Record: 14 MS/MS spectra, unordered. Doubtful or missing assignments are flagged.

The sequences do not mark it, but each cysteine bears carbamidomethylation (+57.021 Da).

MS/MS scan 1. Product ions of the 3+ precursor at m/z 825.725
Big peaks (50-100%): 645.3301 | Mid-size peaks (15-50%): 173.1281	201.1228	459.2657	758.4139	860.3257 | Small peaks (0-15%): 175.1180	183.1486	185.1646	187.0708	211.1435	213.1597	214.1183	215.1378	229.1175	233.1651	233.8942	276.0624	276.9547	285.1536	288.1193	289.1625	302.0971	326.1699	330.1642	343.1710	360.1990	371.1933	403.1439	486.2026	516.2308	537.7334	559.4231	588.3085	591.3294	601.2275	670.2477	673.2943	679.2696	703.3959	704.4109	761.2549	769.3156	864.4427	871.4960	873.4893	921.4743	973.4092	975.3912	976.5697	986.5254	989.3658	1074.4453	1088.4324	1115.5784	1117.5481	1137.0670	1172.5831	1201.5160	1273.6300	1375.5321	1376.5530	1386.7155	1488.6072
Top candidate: DIPLDCDCVLTGEDILGEVANR with an M+1 precursor
Reliability: firm, 99%
Explained peaks: y1 (175.1180), internal-IP-CO (183.1486), internal-VL-CO (185.1646), internal-GE (187.0708), a2 (201.1228), internal-IP (211.1435), internal-VL (213.1597), internal-LT (215.1378), b2 (229.1175), internal-DC (276.0624), internal-VAN (285.1536), internal-TGE (288.1193), y2 (289.1625), internal-GED (302.0971), b3 (326.1699), y3-NH3 (343.1710), y3 (360.1990), y7-NH3^2 (371.1933), internal-TGED (403.1439), y4 (459.2657), internal-PLDC (486.2026), y5 (588.3085), internal-PLDCD (601.2275), y6 (645.3301), y7 (758.4139), internal-PLDCDC (761.2549), y8 (871.4960), y9 (986.5254), b8 (989.3658), b9 (1088.4324), y10 (1115.5784), y11 (1172.5831), b10 (1201.5160), y12 (1273.6300), y13 (1386.7155)

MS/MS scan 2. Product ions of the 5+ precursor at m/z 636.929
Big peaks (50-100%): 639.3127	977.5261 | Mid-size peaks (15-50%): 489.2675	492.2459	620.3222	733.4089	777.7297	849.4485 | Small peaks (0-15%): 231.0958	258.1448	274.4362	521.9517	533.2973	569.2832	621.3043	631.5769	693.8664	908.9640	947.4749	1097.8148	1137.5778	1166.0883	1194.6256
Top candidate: none found

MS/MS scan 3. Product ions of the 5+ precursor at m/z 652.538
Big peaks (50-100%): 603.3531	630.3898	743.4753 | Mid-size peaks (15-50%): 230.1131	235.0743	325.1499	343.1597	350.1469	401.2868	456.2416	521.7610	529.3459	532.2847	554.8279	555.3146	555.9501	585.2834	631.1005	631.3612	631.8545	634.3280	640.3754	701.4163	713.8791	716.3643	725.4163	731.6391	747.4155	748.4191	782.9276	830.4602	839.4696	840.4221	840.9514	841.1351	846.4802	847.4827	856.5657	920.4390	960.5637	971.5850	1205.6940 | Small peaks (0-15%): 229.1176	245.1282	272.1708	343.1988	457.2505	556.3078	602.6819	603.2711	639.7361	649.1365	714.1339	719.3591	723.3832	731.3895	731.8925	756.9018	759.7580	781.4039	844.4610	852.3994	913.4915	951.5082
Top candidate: M(ox)STANTDPFKDDLKIDLMPHDLITQLLR with an M+1 precursor
Reliability: firm, 98%
Explained peaks: internal-DL (229.1176), internal-TQ (230.1131), b2 (235.0743), internal-PF (245.1282), b4-CH4SO (343.1597), internal-ITQ (343.1988), internal-PHD (350.1469), y3 (401.2868), y4 (529.3459), y9^2 (554.8279), y15^3 (602.6819), internal-PFKDD (603.2711), y10^2 (603.3531), y5 (630.3898), y16^3 (640.3754), internal-PFKDDL (716.3643), y12^2 (725.4163), y6 (743.4753), y19^3 (759.7580), y13^2 (782.9276), y14-H2O^2 (830.4602), y14^2 (839.4696), y21^3 (841.1351), y7 (856.5657), y8 (971.5850), y10 (1205.6940)

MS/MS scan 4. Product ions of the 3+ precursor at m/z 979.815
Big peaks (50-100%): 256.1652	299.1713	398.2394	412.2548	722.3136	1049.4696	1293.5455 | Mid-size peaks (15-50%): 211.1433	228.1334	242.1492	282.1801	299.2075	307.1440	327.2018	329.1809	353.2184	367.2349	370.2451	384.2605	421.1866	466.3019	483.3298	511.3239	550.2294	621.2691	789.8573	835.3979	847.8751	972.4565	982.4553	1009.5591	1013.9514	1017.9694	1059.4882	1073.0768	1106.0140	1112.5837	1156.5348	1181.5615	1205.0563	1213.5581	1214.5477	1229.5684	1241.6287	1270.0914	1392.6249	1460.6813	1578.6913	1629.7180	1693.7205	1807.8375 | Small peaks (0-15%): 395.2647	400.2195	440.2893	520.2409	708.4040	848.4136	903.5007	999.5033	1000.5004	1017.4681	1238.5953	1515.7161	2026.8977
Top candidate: VGVAALNTLAGYIDWVSM(ox)SHITAENCK with an M+1 precursor
Reliability: firm, 99%
Explained peaks: internal-LN (228.1334), internal-VAA (242.1492), b3 (256.1652), internal-ALN (299.1713), a4 (299.2075), y2 (307.1440), b4 (327.2018), internal-LNT (329.1809), a5 (370.2451), b5 (398.2394), internal-ALNT (400.2195), y3 (421.1866), a6 (483.3298), b6 (511.3239), y4 (550.2294), y5 (621.2691), b8-H2O (708.4040), y6 (722.3136), y13^2 (789.8573), y7 (835.3979), y8 (972.4565), y17^2 (1013.9514), y18-CH4SO^2 (1017.4681), y18-CH4SO^2 iso1 (1017.9694), y18^2 (1049.4696), y9 (1059.4882), y19^2 (1106.0140), y20^2 (1156.5348), y21-CH4SO^2 (1181.5615), y21-NH3^2 (1205.0563), y21^2 (1213.5581), y11-CH4SO (1229.5684), y22^2 (1270.0914), y11 (1293.5455), y12 (1392.6249), y13 (1578.6913), y14-CH4SO (1629.7180), y14 (1693.7205), y17 (2026.8977)

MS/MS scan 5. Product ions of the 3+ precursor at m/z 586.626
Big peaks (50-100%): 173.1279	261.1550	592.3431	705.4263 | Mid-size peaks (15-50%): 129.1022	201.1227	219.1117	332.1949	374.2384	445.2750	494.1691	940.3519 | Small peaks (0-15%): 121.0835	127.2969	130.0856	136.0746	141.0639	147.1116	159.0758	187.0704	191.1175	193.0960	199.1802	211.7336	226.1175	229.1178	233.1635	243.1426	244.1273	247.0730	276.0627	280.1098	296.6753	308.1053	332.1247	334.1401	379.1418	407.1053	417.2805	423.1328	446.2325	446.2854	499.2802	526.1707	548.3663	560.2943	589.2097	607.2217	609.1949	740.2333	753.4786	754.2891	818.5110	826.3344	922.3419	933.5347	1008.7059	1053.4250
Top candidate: SLMDCFADILFALNK
Reliability: firm, 99%
Explained peaks: y1-H2O (129.1022), y1-NH3 (130.0856), y1 (147.1116), internal-AD-CO (159.0758), a2 (173.1279), internal-AD (187.0704), internal-FA-CO (191.1175), b2 (201.1227), internal-FA (219.1117), internal-DI (229.1178), y2-H2O (243.1426), y2-NH3 (244.1273), internal-MD (247.0730), y2 (261.1550), internal-DC (276.0627), internal-CF-CO (280.1098), y5^2 (296.6753), internal-CF (308.1053), internal-LFA (332.1949), internal-FAD (334.1401), y3 (374.2384), internal-CFA (379.1418), internal-MDC (407.1053), internal-DCF (423.1328), y4 (445.2750), internal-FALN (446.2325), y4 iso1 (446.2854), internal-DCFA (494.1691), b5-H2O (589.2097), y5 (592.3431), b5 (607.2217), y6 (705.4263), b6 (754.2891), y7 (818.5110), b8-H2O (922.3419), y8 (933.5347), b8 (940.3519), b9 (1053.4250)

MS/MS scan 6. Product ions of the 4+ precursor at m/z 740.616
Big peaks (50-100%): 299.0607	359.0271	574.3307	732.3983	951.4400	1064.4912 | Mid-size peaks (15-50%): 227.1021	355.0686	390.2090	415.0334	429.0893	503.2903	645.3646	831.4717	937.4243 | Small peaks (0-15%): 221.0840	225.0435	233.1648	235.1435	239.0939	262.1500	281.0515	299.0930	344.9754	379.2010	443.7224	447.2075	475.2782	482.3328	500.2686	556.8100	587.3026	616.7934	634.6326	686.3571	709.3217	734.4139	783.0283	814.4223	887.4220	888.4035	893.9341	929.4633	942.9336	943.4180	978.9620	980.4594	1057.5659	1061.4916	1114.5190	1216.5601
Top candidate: KSFSHVAELLADRGDCDPEVSAALQSR with an M+1 precursor
Reliability: firm, 99%
Explained peaks: internal-PE (227.1021), y2 (262.1500), b7^2 (379.2010), y3 (390.2090), b8^2 (443.7224), b9^2 (500.2686), y4 (503.2903), b10^2 (556.8100), y5 (574.3307), b5 (587.3026), b17^3 (634.6326), y6 (645.3646), b6 (686.3571), y7 (732.3983), y8 (831.4717), y16^2 (888.4035), b16^2 (893.9341), b17-NH3^2 (942.9336), b17^2 (951.4400), y18^2 (980.4594), y10 (1057.5659), b19^2 (1064.4912)

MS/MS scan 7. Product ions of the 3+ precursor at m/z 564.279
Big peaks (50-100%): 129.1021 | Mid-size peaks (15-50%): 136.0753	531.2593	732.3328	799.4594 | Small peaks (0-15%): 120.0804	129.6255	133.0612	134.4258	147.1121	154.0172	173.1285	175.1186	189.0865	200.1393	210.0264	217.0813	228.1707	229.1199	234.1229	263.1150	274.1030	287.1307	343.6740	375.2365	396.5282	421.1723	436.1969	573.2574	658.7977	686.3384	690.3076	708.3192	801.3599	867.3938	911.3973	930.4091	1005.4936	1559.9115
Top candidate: VKFGESIEDLHTCR
Reliability: firm, 99%
Explained peaks: imm F (120.0804), y1 (175.1186), b2 (228.1707), internal-GES (274.1030), y4^2 (287.1307), y5^2 (343.6740), b3 (375.2365), internal-FGES (421.1723), y3 (436.1969), y13^3 (531.2593), y4 (573.2574), y11^2 (658.7977), y5 (686.3384), y12^2 (732.3328), y6 (801.3599), y7 (930.4091), b9 (1005.4936)

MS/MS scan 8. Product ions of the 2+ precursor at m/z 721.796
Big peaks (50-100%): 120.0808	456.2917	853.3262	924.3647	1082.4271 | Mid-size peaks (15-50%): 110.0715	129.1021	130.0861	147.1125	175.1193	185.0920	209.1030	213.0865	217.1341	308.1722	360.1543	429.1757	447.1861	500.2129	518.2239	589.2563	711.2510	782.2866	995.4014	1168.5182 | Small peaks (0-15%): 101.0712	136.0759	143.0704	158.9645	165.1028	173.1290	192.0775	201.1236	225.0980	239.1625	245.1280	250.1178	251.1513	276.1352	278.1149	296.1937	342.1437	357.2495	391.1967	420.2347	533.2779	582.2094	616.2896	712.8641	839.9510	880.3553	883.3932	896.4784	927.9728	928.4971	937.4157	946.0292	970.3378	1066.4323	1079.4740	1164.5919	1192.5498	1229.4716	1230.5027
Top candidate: DPFSAAAAECSCR with an M+1 precursor
Reliability: firm, 99%
Explained peaks: imm F (120.0808), y1 (175.1193), a2 (185.0920), b2 (213.0865), internal-PF-CO (217.1341), internal-PF (245.1280), b3-H2O (342.1437), b3 (360.1543), b4-H2O (429.1757), b4 (447.1861), b5-H2O (500.2129), b5 (518.2239), y4 (582.2094), b6 (589.2563), y5 (711.2510), y6 (782.2866), y7 (853.3262), y8 (924.3647), y9 (995.4014), y10 (1082.4271)

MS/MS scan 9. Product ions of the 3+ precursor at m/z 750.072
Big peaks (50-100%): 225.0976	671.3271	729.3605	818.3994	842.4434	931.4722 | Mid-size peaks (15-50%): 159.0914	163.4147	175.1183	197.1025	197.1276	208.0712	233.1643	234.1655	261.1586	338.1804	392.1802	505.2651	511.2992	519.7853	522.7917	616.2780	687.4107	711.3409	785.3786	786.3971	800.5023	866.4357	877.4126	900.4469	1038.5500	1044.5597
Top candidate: SHIDYLLLTFILFCHNIK with an M+1 precursor
Reliability: firm, 99%
Explained peaks: a2 (197.1025), b2 (225.0976), internal-FI-CO (233.1643), internal-FI (261.1586), b3 (338.1804), internal-IDY (392.1802), internal-IDYL (505.2651), y4 (511.2992), b9-H2O^2 (519.7853), y8^2 (522.7917), b5 (616.2780), y5 (671.3271), b6-H2O (711.3409), b6 (729.3605), y6 (818.3994), b7 (842.4434), y7 (931.4722), b9-H2O (1038.5500), y8 (1044.5597)

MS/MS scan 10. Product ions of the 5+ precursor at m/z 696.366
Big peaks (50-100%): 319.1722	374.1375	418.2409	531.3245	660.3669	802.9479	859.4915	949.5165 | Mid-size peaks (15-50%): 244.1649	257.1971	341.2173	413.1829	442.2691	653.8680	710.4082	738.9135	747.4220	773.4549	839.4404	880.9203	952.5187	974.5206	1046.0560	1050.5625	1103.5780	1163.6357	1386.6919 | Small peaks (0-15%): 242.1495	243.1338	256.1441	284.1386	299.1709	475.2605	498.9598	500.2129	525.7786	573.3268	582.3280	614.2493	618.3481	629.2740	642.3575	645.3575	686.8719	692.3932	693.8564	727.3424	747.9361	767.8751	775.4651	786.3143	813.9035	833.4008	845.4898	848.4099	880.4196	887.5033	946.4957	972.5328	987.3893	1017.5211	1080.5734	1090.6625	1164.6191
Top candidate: KKPLPYGSHNIALGQLPEM(ox)PWESNIEIVGSR with an M+1 precursor
Reliability: firm, 99%
Explained peaks: internal-QL (242.1495), internal-IE (243.1338), internal-PW-CO (256.1441), b2 (257.1971), internal-PW (284.1386), internal-NIA (299.1709), y3 (319.1722), internal-PEM(ox) (374.1375), internal-PWE (413.1829), y4 (418.2409), internal-PWES (500.2129), y5 (531.3245), b16^3 (573.3268), internal-PWESN (614.2493), b11^2 (618.3481), y6-H2O (642.3575), b12-NH3^2 (645.3575), b12^2 (653.8680), y6 (660.3669), y12^2 (693.8564), b13^2 (710.4082), internal-PWESNI (727.3424), b14^2 (738.9135), y7 (773.4549), internal-PEM(ox)PWE (786.3143), b15^2 (802.9479), y15-CH4SO^2 (848.4099), b16^2 (859.4915), y15^2 (880.4196), y15^2 iso1 (880.9203), b18^2 (972.5328), y9 (974.5206), b19^2 (1046.0560), y10 (1103.5780), y12 (1386.6919)

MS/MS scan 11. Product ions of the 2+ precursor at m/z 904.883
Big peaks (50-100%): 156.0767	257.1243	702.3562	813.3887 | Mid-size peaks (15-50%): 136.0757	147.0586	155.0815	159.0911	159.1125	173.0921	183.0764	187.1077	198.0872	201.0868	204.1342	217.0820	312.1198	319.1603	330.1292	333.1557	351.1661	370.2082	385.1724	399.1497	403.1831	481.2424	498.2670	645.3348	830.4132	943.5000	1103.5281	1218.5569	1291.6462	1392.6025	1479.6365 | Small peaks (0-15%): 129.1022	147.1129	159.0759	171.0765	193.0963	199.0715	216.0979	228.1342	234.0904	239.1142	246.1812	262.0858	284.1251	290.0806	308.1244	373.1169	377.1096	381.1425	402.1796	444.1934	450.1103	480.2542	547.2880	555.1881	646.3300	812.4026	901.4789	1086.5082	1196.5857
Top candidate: unidentified

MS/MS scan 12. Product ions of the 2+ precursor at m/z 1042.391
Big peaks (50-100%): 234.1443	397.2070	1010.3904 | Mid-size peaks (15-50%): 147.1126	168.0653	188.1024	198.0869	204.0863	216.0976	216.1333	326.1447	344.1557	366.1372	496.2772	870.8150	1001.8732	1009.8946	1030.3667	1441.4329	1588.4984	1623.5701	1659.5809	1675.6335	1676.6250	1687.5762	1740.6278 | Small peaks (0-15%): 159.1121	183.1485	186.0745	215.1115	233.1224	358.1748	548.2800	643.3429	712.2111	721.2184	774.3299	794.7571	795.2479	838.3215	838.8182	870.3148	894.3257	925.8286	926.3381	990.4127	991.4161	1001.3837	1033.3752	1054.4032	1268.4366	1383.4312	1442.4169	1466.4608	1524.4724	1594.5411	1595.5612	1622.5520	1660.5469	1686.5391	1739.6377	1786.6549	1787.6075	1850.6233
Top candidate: unidentified

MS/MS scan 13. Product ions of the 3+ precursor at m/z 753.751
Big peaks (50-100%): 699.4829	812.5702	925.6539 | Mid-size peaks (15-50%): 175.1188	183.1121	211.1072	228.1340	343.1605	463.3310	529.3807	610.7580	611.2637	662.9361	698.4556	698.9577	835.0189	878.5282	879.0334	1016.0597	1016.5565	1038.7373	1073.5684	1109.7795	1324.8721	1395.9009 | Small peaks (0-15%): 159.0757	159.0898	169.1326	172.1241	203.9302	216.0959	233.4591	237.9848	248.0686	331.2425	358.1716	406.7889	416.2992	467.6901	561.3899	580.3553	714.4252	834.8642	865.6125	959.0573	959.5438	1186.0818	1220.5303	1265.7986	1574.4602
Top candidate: LNDCSCLASQAILLGILLKR with an M+1 precursor
Reliability: firm, 99%
Explained peaks: internal-AS (159.0757), y1 (175.1188), b2-NH3 (211.1072), internal-SQ (216.0959), b2 (228.1340), internal-CS (248.0686), b3 (343.1605), internal-ASQA (358.1716), y7^2 (406.7889), y3 (416.2992), y8^2 (463.3310), y4 (529.3807), y12^2 (662.9361), y13^2 (698.4556), y13^2 iso1 (698.9577), y6 (699.4829), y7 (812.5702), y15^2 (835.0189), y16^2 (878.5282), y16^2 iso1 (879.0334), y8 (925.6539), y18^2 (1016.0597), y18^2 iso1 (1016.5565), y9 (1038.7373), y10 (1109.7795), y12 (1324.8721), y13 (1395.9009)

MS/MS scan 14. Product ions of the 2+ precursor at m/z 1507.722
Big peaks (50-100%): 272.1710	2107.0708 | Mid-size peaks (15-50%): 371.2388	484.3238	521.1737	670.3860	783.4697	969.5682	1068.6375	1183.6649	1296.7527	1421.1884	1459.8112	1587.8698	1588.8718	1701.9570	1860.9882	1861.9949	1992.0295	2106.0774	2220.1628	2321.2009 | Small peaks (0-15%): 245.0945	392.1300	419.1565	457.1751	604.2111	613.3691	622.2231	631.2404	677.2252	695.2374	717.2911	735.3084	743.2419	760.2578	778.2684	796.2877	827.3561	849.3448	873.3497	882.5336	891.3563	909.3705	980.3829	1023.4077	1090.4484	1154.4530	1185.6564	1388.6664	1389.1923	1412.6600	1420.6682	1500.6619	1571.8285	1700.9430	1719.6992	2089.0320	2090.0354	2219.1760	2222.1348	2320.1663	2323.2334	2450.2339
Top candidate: SSPM(ox)M(ox)ETINMCLQYLDVSVLGELVPR
Reliability: firm, 99%
Explained peaks: internal-PM(ox) (245.0945), y2 (272.1710), y3 (371.2388), internal-PM(ox)M(ox) (392.1300), b4 (419.1565), y4 (484.3238), internal-PM(ox)M(ox)E (521.1737), y5 (613.3691), internal-PM(ox)M(ox)ET (622.2231), b6-CH4SO (631.2404), y6 (670.3860), b6-H2O (677.2252), b6 (695.2374), internal-PM(ox)M(ox)ETI (735.3084), b7-H2O (778.2684), y7 (783.4697), b7 (796.2877), y8 (882.5336), b8-H2O (891.3563), b8 (909.3705), y9 (969.5682), b9 (1023.4077), y10 (1068.6375), b10-CH4SO (1090.4484), b10 (1154.4530), y11 (1183.6649), y12 (1296.7527), y24^2 (1420.6682), y24^2 iso1 (1421.1884), y13 (1459.8112), y14 (1587.8698), y14 iso1 (1588.8718), y15 (1700.9430), y15 iso1 (1701.9570), y16 (1860.9882), y16 iso1 (1861.9949), y17 (1992.0295), y18-NH3 (2089.0320), y18-NH3 iso1 (2090.0354), y18 (2106.0774), y18 iso1 (2107.0708), y19 (2219.1760), y19 iso1 (2220.1628), y20 (2320.1663)

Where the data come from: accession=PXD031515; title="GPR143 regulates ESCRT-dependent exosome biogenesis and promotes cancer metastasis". Source organism: Homo sapiens. Mass spectrometer used: Q Exactive.